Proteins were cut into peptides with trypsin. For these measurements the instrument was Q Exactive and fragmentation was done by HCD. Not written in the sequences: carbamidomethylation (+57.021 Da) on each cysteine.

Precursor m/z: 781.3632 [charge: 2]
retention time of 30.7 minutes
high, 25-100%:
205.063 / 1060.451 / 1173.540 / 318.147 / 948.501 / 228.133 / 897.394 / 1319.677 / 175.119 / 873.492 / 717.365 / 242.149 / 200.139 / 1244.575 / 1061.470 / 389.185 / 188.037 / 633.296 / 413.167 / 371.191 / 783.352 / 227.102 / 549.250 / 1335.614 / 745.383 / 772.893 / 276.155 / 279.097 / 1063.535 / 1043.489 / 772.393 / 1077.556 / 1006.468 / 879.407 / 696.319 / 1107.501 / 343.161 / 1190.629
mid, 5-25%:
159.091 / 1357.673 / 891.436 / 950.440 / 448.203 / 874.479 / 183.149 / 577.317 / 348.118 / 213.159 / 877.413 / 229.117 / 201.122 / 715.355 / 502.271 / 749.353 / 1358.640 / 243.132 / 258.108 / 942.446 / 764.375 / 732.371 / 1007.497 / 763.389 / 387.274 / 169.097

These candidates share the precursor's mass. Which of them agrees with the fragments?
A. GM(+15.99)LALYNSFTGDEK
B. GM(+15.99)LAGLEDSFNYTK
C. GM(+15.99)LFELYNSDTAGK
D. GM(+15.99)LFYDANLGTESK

Answer: A (GM(+15.99)LALYNSFTGDEK). b and y ions matched to peaks: 14 for A, 6 for B, 5 for C and 5 for D.

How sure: 99%
Assignments: 205.063 -> b2, 276.155 -> y2, 318.147 -> b3, 389.185 -> b4, 448.203 -> y4, 502.271 -> b5, 549.250 -> y5, 696.319 -> y6, 783.352 -> y7, 897.394 -> y8, 1060.451 -> y9, 1173.540 -> y10, 1244.575 -> y11, 1357.673 -> y12